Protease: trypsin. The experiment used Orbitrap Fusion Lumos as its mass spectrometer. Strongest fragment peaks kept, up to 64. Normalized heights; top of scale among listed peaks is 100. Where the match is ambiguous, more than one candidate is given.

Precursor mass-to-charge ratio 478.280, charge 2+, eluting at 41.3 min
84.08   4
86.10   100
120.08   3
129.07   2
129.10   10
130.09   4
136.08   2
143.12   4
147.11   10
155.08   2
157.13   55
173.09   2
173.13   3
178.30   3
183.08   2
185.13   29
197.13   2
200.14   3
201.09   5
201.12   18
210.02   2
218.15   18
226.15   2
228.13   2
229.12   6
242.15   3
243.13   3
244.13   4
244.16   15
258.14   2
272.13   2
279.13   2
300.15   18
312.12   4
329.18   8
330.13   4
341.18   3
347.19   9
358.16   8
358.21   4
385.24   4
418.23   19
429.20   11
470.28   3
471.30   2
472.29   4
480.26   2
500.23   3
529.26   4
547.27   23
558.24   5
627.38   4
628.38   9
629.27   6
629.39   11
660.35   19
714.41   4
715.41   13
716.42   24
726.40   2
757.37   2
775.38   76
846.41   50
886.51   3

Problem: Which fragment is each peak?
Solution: 84.08 Imm-K-NH3, 86.10 Imm-L/I, 129.07 b2, 129.10 y1-H2O, 130.09 y1-NH3, 147.11 y1, 226.15 y2-H2O, 242.15 b3, 244.13 int. SGV, 244.16 y2, 258.14 int. GLS, 329.18 b4, 341.18 y3-NH3, 358.21 y3, 471.30 y4, 627.38 y6, 714.41 y7

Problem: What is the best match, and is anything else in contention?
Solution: AGLSGVLNPK (confidence 0.99)

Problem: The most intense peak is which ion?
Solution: m/z 86.10, ion Imm-L/I, the immonium ion of leucine or isoleucine.

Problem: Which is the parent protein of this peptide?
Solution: A-type ATP synthase subunit I (HNP85_000746, A0A8T4CL03), residues 84 to 93; the same sequence is also encoded elsewhere (other genes: 9).

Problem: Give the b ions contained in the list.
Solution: b2, b3 and b4.

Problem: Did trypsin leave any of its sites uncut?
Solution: Missed sites: 0.